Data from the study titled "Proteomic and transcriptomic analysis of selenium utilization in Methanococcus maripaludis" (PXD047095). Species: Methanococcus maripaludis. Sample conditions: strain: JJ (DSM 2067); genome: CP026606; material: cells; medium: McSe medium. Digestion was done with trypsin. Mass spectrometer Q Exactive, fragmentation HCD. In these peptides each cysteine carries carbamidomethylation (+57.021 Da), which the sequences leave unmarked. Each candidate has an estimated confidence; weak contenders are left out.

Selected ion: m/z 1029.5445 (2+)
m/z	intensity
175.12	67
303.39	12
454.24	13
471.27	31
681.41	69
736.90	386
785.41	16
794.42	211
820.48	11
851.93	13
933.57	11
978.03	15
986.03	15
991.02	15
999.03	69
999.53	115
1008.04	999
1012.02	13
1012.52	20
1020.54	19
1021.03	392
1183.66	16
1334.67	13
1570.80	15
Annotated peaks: 175.12 y1 | 471.27 y5 | 681.41 y7 | 736.90 y14 2+ | 851.93 y16 2+ | 794.42 b14 2+ | 454.24 y5-NH3 | 820.48 y8-NH3 | 933.57 y9-NH3 | 1183.66 y11-NH3 | 1570.80 b14-NH3 | 785.41 b14-H2O 2+ | 1020.54 precursor-H2O 2+ | 1021.03 precursor-NH3 2+
Proposed sequence: K(carb)ALDDGNTSYLRPLPGAAR - very weak; alternatively (carb)-KALDDGNTSYLRPLPGAAR - very weak
Observed mass: 2057.074 Da